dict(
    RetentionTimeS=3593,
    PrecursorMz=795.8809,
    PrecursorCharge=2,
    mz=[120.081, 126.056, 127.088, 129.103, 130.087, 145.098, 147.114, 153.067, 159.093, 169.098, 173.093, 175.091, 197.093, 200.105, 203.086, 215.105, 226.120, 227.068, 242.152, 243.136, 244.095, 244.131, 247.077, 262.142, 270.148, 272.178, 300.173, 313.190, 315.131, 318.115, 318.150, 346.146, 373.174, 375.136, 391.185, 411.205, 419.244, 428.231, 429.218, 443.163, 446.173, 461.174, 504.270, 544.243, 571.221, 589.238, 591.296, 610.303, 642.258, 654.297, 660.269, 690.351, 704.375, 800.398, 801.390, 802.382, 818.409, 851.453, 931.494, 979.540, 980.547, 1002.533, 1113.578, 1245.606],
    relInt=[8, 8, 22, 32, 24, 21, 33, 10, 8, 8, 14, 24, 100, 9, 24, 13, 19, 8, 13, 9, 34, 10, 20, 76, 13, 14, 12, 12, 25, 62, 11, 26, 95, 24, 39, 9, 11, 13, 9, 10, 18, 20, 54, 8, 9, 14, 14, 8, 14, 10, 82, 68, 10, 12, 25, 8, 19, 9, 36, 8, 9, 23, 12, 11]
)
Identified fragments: 197.093: b2-H2O, 373.174: y3-H2O, 660.269: b6, 262.142: y2, 690.351: y5, 318.115: AMD internal, 504.270: y4, 391.185: y3, 931.494: y7, 244.095: DQ internal, 147.114: y1, 129.103: y1-H2O, 346.146: b3, 315.131: DQA internal, 801.390: y6-NH3, 175.091: AM-CO internal, 130.087: y1-NH3, 375.136: MDQ internal, 203.086: AM internal, 1002.533: y8, 461.174: b4, 247.077: MD internal, 818.409: y6, 446.173: AMDQ internal, 642.258: b6-H2O, 272.178: WL-CO internal, 589.238: b5, 215.105: b2, 428.231: LQW internal, 242.152: LQ internal, 800.398: y6-H2O, 313.190: QAL internal, 300.173: WL internal, 318.150: a3, 244.131: y2-H2O, 443.163: b4-H2O, 571.221: b5-H2O, 411.205: WLE-H2O internal, 243.136: LE internal, 200.105: QA internal, 429.218: WLE internal, 159.093: immonium W, 544.243: WLED internal
Top hit: [Acetyl]-TAMDQALQWLEDK
Chance of being right: 99%
Alternative assignments: none found
Mods: acetylation on the N-terminus; Chemical formula: C69H107N17O24S; Monoisotopic mass: 1589.7396 Da; Error: +4.8 ppm; Share of listed intensity explained: 83%; Neutral mass: 1589.747 Da; Stretches of unproven order: T1-A2

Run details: The sample analysed here came from Homo sapiens. For digestion, trypsin was used. Fragmented using HCD.